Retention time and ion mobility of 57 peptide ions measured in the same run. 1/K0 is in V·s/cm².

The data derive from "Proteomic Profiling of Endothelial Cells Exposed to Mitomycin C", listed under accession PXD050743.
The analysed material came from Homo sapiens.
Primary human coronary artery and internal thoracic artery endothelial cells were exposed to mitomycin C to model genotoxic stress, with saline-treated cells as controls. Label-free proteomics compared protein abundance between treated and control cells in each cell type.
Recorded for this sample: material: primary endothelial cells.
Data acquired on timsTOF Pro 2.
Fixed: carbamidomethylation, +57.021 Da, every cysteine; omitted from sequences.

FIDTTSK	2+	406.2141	9.5	0.751
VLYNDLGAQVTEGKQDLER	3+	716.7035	30.7	0.871
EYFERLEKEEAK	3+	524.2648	15.6	0.836
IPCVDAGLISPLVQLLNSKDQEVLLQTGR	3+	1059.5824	62.4	1.158
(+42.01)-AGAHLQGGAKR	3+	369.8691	6.6	0.703
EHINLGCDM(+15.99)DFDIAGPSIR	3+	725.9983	39.5	0.883
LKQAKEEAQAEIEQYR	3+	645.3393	14.4	0.878
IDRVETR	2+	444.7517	6.2	0.808
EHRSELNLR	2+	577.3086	8.4	0.907
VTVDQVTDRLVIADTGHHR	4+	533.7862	29.3	0.778
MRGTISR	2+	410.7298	6.1	0.785
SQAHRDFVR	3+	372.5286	6.4	0.690
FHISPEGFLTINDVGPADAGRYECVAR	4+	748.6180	50.5	0.987
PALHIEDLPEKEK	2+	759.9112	19.7	1.052
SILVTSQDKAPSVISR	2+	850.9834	25.4	1.107
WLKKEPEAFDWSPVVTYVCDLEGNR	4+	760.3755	57.9	0.991
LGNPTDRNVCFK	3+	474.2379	14.9	0.732
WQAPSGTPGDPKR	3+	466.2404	12.6	0.812
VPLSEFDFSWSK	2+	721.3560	51.5	0.979
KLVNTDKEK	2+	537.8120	5.4	0.853
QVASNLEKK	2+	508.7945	6.5	0.854
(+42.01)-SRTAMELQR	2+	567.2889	13.3	0.893
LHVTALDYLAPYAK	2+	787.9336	45.7	1.065
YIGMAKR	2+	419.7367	8.1	0.774
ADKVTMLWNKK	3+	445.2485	17.8	0.745
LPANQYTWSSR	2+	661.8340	20.3	0.955
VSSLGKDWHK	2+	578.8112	9.2	0.906
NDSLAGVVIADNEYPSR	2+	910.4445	35.4	1.172
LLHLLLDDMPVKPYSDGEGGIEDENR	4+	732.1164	50.7	0.974
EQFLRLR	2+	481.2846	17.0	0.825
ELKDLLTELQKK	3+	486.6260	38.3	0.797
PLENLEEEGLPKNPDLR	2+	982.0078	31.7	1.138
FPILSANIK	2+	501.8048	38.3	0.841
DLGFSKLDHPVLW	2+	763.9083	53.6	1.036
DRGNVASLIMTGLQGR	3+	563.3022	48.2	0.871
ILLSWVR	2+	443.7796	42.8	0.783
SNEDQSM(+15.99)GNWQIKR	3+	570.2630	12.0	0.804
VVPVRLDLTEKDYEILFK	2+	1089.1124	52.5	1.270
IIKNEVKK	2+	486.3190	5.6	0.837
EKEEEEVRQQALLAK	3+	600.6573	13.8	0.855
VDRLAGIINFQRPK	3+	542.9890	31.7	0.858
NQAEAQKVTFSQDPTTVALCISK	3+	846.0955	36.2	0.962
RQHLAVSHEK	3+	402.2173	5.2	0.726
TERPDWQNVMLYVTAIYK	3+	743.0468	60.3	0.977
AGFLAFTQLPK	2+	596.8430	50.7	0.927
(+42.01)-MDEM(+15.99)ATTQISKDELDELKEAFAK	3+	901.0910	54.3	1.109
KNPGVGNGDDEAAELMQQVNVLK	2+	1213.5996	46.8	1.263
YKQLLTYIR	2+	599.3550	27.1	0.939
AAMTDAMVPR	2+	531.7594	19.7	0.863
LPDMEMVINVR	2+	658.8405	47.7	0.957
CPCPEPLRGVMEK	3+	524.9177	21.5	0.842
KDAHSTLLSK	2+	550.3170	7.6	0.872
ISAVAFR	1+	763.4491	43.3	1.076
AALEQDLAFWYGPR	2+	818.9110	53.4	1.040
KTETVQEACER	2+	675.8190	6.4	0.938
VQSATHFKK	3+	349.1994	5.7	0.658
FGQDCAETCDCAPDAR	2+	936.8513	12.0	1.079